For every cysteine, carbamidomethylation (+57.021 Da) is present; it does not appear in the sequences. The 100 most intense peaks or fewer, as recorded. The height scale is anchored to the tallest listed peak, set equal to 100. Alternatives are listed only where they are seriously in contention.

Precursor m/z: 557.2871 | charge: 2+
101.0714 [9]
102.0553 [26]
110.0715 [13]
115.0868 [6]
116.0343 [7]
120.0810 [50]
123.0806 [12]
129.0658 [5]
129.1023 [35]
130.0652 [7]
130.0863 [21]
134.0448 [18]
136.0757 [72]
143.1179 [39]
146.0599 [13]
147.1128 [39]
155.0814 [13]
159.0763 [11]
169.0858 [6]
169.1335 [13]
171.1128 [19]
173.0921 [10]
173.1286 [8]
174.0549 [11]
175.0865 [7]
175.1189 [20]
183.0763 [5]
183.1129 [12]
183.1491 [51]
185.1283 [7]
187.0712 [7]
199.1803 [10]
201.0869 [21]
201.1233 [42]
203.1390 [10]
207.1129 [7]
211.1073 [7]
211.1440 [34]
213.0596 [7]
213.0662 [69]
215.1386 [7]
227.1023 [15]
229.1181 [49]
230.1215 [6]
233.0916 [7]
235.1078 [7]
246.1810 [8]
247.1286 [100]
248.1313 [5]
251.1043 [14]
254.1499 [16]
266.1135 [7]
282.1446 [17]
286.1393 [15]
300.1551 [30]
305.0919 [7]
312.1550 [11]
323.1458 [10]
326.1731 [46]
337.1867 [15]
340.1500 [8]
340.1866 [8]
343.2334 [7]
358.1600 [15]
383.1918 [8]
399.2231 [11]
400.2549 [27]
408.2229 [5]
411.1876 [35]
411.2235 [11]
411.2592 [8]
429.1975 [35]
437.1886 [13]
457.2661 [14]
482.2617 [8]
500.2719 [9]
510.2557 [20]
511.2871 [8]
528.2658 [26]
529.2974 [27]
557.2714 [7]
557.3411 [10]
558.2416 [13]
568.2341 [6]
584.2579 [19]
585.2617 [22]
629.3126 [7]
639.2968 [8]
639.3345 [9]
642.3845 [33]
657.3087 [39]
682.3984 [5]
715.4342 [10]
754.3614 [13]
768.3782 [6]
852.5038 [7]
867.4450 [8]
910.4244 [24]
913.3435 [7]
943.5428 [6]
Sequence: EAVEVEPILD - 0.99
PTMs: none; Mass error: -0.4 ppm; Intensity explained: 34%; Neutral mass: 1112.560 Da; Cleavage: one end was not made by the enzyme; Order not fixed by the main ion series: E1-A2
Identified fragments: y(1) +D (134.0448); y(2) +L (247.1286); y(4) +PI (457.2661); b(2) +EA (201.0869); b(3) +V (300.1551); b(4) +E (429.1975); b(5) +V (528.2658); b(6) +E (657.3087); b(7) +P (754.3614); b(8) +I (867.4450); y(1)-H2O (116.0343); y(2)-H2O (229.1181); b(2)-H2O (183.0763); b(3)-H2O (282.1446); b(4)-H2O (411.1876); b(5)-H2O (510.2557); b(6)-H2O (639.2968); a(1) (102.0553); a(2) (173.0921); a(5) (500.2719); a(6) (629.3126); int. VEP (326.1731); int. EVE-H2O (340.1500); int. EPI (340.1866); int. EVE (358.1600); int. AVEV (399.2231); y(2)-H2O isotope (230.1215); y(2) isotope (248.1313)

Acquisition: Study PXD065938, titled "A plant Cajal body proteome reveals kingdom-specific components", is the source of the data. The sample was sourced from Nicotiana benthamiana. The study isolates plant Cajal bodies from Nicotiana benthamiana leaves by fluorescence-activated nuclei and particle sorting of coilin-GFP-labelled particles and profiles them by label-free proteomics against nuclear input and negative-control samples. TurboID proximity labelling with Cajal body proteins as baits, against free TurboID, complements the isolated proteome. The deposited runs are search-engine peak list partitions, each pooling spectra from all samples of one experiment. Sample conditions: material: leaf; extract: streptavidin-enriched biotinylated proteins; treatment: biotin labelling; method: Q Exactive HF, top7; pooled peak list. The sample was digested using trypsin. Processing: isotope clusters collapsed and converted to charge 1; other peaks left as measured.